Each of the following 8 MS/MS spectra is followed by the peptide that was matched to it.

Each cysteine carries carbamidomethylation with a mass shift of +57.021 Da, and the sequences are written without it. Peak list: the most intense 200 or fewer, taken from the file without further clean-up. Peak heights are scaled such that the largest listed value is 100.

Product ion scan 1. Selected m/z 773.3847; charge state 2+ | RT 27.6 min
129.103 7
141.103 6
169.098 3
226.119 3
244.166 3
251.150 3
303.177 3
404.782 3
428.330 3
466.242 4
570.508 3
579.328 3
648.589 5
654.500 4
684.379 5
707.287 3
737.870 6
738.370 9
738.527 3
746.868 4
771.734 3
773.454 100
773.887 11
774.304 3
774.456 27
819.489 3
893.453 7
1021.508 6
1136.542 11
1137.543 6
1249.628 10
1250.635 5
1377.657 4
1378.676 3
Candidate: APQLDQAQDIYQR 99%
Bonds covered: 9 of 12
Precursor neutral mass: 1544.755 Da
Fragment annotation: 141.103 [a2]; 169.098 [b2]; 226.119 [internal-PQ]; 303.177 [y2]; 466.242 [y3]; 579.328 [y4]; 737.870 [y12++]; 738.370 [y12++ M+1]; 893.453 [y7]; 1021.508 [y8]; 1136.542 [y9]; 1137.543 [y9 M+1]; 1249.628 [y10]; 1250.635 [y10 M+1]; 1377.657 [y11]

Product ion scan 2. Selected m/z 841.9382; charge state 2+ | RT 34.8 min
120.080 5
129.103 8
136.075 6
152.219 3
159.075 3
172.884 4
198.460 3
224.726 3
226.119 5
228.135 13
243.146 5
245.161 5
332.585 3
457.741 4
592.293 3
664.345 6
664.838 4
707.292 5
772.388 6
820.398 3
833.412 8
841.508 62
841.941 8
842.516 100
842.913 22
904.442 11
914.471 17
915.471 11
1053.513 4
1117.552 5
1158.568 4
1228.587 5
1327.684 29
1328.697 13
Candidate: GAVQPLNVASLNEDQK 90%
Bonds covered: 5 of 15
Precursor neutral mass: 1681.862 Da
Fragment annotation: 129.103 [y1-H2O]; 228.135 [b3]; 664.345 [y12++]; 833.412 [y7]; 841.941 [prec++]; 904.442 [y8]; 1117.552 [y10]; 1327.684 [y12]; 1328.697 [y12 M+1]

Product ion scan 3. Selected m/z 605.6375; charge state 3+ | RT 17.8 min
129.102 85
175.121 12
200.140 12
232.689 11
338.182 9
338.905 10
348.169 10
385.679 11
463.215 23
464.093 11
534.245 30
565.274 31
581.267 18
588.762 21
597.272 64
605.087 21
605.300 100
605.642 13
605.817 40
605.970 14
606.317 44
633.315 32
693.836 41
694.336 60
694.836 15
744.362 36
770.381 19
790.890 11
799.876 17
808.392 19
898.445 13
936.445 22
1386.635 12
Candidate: AKQTPLYDQHVACGAR 99%
Bonds covered: 10 of 15
Precursor neutral mass: 1813.891 Da
Fragment annotation: 175.121 [y1]; 200.140 [b2]; 463.215 [y4]; 534.245 [y5]; 588.762 [y10++]; 605.642 [prec+++]; 633.315 [y6]; 693.836 [y12++]; 694.336 [y12++ M+1]; 694.836 [y12++ M+2]; 744.362 [y13++]; 770.381 [y7]; 799.876 [y14-NH3++]; 808.392 [y14++]; 898.445 [y8]; 1386.635 [y12]

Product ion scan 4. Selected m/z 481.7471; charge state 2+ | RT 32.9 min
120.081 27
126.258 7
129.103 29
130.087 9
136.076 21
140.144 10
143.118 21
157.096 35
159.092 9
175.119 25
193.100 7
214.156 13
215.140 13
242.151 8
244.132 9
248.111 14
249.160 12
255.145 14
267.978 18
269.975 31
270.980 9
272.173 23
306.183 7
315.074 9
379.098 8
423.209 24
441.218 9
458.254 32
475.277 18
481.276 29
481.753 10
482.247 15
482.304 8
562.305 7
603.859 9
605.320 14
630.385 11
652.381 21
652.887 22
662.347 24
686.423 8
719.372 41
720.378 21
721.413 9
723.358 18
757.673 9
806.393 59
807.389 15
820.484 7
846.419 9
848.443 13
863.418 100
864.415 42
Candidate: VGSGGFWPR 99%
Bonds covered: 8 of 8
Precursor neutral mass: 961.480 Da
Fragment annotation: 120.081 [imm(F)]; 129.103 [a2]; 157.096 [b2]; 159.092 [imm(W)]; 175.119 [y1]; 244.132 [b3]; 255.145 [y2-NH3]; 272.173 [y2]; 423.209 [y8-H2O++]; 441.218 [y3-NH3]; 458.254 [y3]; 605.320 [y4]; 662.347 [y5]; 719.372 [y6]; 720.378 [y6 M+1]; 806.393 [y7]; 863.418 [y8]; 864.415 [y8 M+1]

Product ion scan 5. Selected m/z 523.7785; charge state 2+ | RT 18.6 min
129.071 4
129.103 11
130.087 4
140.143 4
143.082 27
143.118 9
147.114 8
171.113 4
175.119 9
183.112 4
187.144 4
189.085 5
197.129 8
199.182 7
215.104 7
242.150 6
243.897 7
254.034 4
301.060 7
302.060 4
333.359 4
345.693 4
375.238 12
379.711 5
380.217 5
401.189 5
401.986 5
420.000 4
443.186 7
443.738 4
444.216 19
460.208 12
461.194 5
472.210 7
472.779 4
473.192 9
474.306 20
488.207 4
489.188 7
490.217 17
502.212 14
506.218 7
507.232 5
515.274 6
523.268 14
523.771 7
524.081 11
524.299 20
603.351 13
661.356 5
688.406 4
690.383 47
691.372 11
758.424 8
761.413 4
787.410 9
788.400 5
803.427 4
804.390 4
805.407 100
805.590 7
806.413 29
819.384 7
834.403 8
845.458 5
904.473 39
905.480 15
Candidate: AAVDSEVTVR 99%
Bonds covered: 7 of 9
Precursor neutral mass: 1045.542 Da
Fragment annotation: 143.082 [b2]; 143.118 [internal-AV-CO]; 171.113 [internal-AV]; 175.119 [y1]; 215.104 [internal-VD]; 242.150 [b3]; 345.693 [y6++]; 375.238 [y3]; 443.738 [y8-H2O++]; 444.216 [b5]; 474.306 [y4]; 515.274 [prec-NH3++]; 603.351 [y5]; 690.383 [y6]; 787.410 [y7-H2O]; 805.407 [y7]; 806.413 [y7 M+1]; 904.473 [y8]; 905.480 [y8 M+1]

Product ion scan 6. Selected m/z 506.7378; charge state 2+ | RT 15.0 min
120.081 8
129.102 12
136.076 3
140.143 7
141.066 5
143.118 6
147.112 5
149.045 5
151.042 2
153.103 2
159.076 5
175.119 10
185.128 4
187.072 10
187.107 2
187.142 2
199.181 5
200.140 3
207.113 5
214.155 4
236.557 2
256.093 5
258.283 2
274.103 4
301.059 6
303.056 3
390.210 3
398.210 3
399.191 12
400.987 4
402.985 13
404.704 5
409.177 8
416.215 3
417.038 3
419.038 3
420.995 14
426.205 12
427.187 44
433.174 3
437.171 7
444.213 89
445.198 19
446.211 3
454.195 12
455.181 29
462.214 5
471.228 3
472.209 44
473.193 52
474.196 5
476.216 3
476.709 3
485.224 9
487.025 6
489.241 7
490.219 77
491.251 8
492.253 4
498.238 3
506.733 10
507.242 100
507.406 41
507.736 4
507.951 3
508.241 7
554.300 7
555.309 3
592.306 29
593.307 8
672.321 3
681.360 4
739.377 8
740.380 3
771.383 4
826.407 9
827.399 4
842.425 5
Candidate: ADSFTTTNR 99%
Bonds covered: 7 of 8
Precursor neutral mass: 1011.461 Da
Fragment annotation: 120.081 [imm(F)]; 159.076 [a2]; 175.119 [y1]; 187.072 [b2]; 256.093 [b3-H2O]; 274.103 [b3]; 390.210 [y3]; 404.704 [y7-H2O++]; 462.214 [y8-H2O++]; 471.228 [y8++]; 491.251 [y4]; 492.253 [y4 M+1]; 592.306 [y5]; 593.307 [y5 M+1]; 739.377 [y6]; 740.380 [y6 M+1]; 826.407 [y7]

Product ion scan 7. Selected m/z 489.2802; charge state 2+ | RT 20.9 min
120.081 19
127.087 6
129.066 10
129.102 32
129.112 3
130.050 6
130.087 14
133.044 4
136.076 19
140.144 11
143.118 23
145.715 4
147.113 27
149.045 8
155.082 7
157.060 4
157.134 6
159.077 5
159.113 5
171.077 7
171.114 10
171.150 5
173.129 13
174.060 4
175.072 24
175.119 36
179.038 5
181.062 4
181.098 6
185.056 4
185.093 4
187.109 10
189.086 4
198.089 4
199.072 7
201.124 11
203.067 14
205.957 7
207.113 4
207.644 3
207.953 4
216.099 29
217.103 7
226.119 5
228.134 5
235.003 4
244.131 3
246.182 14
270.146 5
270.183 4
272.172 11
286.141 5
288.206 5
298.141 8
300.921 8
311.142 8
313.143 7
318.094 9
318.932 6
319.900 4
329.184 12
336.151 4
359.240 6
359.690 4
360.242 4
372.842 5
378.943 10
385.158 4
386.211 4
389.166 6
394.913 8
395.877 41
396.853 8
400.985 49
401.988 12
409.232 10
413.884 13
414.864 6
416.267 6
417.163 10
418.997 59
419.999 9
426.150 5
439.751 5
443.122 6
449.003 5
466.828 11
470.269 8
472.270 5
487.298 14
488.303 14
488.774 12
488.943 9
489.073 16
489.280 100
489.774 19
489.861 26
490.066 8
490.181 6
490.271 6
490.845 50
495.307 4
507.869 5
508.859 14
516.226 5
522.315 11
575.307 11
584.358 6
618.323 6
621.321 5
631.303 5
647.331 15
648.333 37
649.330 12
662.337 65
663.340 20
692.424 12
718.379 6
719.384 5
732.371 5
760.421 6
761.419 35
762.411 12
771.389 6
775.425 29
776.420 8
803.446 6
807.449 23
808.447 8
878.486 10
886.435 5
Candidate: VADGLLHPR 90%
Bonds covered: 7 of 8
Precursor neutral mass: 976.546 Da
Fragment annotation: 143.118 [a2]; 171.114 [b2]; 175.119 [y1]; 272.172 [y2]; 286.141 [b3]; 409.232 [y3]; 439.751 [y8++]; 489.280 [prec++]; 522.315 [y4]; 692.424 [y6]; 803.446 [b8]; 807.449 [y7]; 808.447 [y7 M+1]; 878.486 [y8]

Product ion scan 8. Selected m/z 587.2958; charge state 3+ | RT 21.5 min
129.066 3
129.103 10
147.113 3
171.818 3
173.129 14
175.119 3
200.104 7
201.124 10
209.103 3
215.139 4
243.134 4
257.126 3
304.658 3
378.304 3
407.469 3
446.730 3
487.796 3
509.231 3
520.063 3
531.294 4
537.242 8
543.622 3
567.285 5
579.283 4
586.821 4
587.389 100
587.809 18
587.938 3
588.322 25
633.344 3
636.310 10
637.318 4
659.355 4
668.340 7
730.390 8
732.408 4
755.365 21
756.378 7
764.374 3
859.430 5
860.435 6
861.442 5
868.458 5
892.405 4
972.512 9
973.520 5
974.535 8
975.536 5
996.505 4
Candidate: AHEQAVQQLSTYQTR 99%
Bonds covered: 9 of 14
Precursor neutral mass: 1758.866 Da
Fragment annotation: 175.119 [y1]; 209.103 [b2]; 537.242 [b5]; 567.285 [y4]; 636.310 [b6]; 637.318 [b6 M+1]; 668.340 [y5]; 755.365 [y6]; 764.374 [b7]; 868.458 [y7]; 996.505 [y8]

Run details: Peptides were generated by digestion with trypsin. How were the spectra acquired? On LTQ Orbitrap Elite, using HCD.